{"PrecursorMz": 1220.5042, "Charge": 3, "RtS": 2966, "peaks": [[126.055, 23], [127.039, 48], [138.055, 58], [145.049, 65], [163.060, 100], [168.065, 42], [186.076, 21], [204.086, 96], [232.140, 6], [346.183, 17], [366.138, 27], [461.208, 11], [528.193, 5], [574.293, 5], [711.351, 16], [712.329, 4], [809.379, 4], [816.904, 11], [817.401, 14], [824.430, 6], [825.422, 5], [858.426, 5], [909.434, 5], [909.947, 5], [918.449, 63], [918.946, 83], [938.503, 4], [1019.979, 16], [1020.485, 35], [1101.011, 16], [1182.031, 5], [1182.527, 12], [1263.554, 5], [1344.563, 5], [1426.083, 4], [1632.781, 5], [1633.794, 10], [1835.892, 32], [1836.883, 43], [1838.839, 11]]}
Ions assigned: y2 +GR (232.140), y3 +N (346.183), y4 +D (461.208), y5 +L (574.293), y6 +H (711.351), y7 +I (824.430), b7 (809.379), HexNAc fragment oxonium (138.055), HexNAc-2H2O oxonium (168.065), HexNAc-H2O oxonium (186.076), HexNAc oxonium (204.086), HexHexNAc oxonium (366.138), Hex2HexNAc oxonium (528.193), Y0^2 (816.904), Y1^2 (918.449), Y2^2 (1019.979), Y3^2 (1101.011), Y4^2 (1182.031), Y1 (1835.892), Y0^2 isotope (817.401), Y1^2 isotope (918.946), Y2^2 isotope (1020.485), Y4^2 isotope (1182.527), Y1 isotope (1836.883)
Candidates:
1. FGN[+2026.6870]ETFIIHLDNGR	90%
Chemical formula: C149H235N23O82
Theoretical neutral mass: 3658.4926 Da
Matched intensity: 68%
Species: Homo sapiens
Neutral mass: 3658.491 Da

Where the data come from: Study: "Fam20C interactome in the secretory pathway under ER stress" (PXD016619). The sample originates from Homo sapiens. Recorded for this sample: strain: HepG2; material: cells; genotype: FLAG-tagged Fam20C overexpression; extract: anti-FLAG immunoprecipitation, in-gel digest. Digested with trypsin. MS/MS on Q Exactive, fragmentation by HCD.